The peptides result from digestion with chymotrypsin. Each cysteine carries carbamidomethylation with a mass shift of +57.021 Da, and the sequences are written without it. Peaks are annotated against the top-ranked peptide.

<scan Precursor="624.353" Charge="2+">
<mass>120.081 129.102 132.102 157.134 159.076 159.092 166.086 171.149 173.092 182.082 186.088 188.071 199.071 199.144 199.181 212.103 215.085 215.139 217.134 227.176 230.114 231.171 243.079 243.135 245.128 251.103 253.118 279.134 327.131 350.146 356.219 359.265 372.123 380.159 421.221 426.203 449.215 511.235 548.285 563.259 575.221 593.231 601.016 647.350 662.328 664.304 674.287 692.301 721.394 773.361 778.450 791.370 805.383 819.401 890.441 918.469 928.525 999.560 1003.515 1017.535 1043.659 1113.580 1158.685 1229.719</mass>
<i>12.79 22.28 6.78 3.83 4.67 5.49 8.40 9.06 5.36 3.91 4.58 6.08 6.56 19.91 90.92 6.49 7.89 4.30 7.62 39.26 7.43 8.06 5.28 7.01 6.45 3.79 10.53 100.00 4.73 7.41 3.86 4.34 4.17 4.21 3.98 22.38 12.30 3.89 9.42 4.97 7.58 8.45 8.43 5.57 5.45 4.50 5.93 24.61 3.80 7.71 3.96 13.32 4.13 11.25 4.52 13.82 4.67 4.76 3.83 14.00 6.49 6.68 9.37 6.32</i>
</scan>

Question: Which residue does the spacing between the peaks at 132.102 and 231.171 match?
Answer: The two peaks differ by 99.069; this matches valine (V), residue mass 99.068.

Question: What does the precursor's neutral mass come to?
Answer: It is 1246.691 Da, since (m/z − 1.00728) × 2 gives that value.

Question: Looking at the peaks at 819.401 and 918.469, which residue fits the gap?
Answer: The residue matching the gap of 99.068 is valine (V), residue mass 99.068.

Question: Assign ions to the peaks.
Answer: 199.18: a2; 227.18: b2; 1017.54: b9; 918.47: b8; 449.22: internal PDHV; 819.40: b7; 548.29: internal PDHVV; 231.17: y2; 350.15: internal PDH; 132.10: y1; 647.35: internal PDHVVV; 327.13: internal NPD; 778.45: y7; 356.22: b3; 1003.52: y9-H2O

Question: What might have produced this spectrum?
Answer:
  LIENPDHVVVL - confident, 99%

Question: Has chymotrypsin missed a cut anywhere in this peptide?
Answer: 1 found, after L1.

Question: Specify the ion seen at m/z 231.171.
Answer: At m/z 231.171: y2, corresponding to the last 2 residues (VL), charge 1+.